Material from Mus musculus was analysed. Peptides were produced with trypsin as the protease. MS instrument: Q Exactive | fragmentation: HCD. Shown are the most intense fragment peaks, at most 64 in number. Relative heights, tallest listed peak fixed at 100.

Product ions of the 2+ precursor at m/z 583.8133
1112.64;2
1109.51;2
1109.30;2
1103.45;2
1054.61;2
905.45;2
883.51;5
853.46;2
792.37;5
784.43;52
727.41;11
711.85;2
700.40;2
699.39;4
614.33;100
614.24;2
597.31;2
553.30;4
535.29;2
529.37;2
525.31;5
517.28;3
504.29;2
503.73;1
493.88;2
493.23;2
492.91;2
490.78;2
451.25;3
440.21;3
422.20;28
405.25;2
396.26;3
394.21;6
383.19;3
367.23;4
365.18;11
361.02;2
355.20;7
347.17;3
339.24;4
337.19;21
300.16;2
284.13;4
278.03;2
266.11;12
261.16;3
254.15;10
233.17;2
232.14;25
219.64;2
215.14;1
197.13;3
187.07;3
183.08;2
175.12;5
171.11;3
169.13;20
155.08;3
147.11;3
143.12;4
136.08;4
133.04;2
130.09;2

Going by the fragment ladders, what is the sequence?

The precursor m/z of 583.8133 at charge 2+ translates to a neutral mass of 1165.612 Da.

y series | from C-terminus | start H2O + H+ (19.018):
y1 175.12: +156.10 = R
y2 232.14: +57.02 = G
y3 347.17: +115.03 = D
y5 517.28: +170.11 = a gap (could be A + V, or G + L/I, in either order)
y6 614.33: +97.05 = P
y7 727.41: +113.08 = L/I
y8 784.43: +57.02 = G
y9 883.51: +99.08 = V
From the last y ion to the intact peptide (MH+): 283.11 = a gap (residues unknown)

b series | from N-terminus | start H+ (1.007):
b? 187.07: +186.06 = a gap (could be W, or A + D, or E + G, in either order)
b? 284.13: +97.06 = P
b? 383.19: +99.06 = V
b? 440.21: +57.02 = G
b? 553.30: +113.09 = L/I

These singly charged ions give only part of the sequence: {186.06}PVGLP{170.11}DGR. L is written for L/I.

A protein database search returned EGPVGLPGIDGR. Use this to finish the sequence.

- EG: calculated 186.064, observed 186.06
- GI: calculated 170.106, observed 170.11
The peptide's calculated mass is 1165.609 Da.

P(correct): 99%
Explained peaks:
- 614.33: y6
- 784.43: y8
- 422.20: b5-H2O
- 232.14: y2
- 169.13: internal PV-CO
- 266.11: b3-H2O
- 365.18: b4-H2O
- 727.41: y7
- 254.15: internal GPV
- 355.20: a4
- 175.12: y1
- 883.51: y9
- 525.31: a6
- 143.12: internal GL-CO
- 553.30: b6
- 367.23: internal PVGL
- 284.13: b3
- 197.13: internal PV
- 517.28: y5
- 155.08: internal GP
- 347.17: y3
- 440.21: b5
- 171.11: internal GL
- 383.19: b4
- 187.07: b2
- 535.29: b6-H2O
- 597.31: y6-NH3
- 490.78: y10^2+